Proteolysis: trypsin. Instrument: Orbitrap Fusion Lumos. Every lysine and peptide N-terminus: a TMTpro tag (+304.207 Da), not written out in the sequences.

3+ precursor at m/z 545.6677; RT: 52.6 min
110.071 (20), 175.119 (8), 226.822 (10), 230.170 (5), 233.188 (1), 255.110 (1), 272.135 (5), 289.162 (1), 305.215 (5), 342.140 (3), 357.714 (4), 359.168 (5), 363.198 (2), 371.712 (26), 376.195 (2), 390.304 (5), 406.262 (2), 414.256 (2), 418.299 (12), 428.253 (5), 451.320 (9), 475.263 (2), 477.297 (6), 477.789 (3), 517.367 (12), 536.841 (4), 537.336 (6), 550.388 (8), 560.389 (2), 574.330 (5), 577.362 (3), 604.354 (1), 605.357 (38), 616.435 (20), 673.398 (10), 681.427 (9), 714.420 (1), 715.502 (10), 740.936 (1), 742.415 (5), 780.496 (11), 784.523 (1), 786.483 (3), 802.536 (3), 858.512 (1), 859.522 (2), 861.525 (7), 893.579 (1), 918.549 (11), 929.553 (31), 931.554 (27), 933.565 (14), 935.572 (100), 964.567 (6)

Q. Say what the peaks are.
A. 451.32 (y1), 550.39 (y2), 681.43 (y3), 780.50 (y4), 893.58 (y5), 406.26 (b1), 477.30 (b2), 605.36 (b3), 742.42 (b4), 371.71 (b4++), 428.25 (b5++), 477.79 (b6++), 363.20 (b4-NH3++), 577.36 (a3), 714.42 (a4), 110.07 (imm. H), 305.22 (tag ion)

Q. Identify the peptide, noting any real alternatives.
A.
#1 TAQHIVMVK (very high)
Probable second peptide in the scan: LVVVSNR/2 at m/z 545.85, with 175.12 (y1), 289.16 (y2), 376.20 (y3), 475.26 (y4), 517.37 (b2), 574.33 (y5), 616.44 (b3), 673.40 (y6), 715.50 (b4), 802.54 (b5)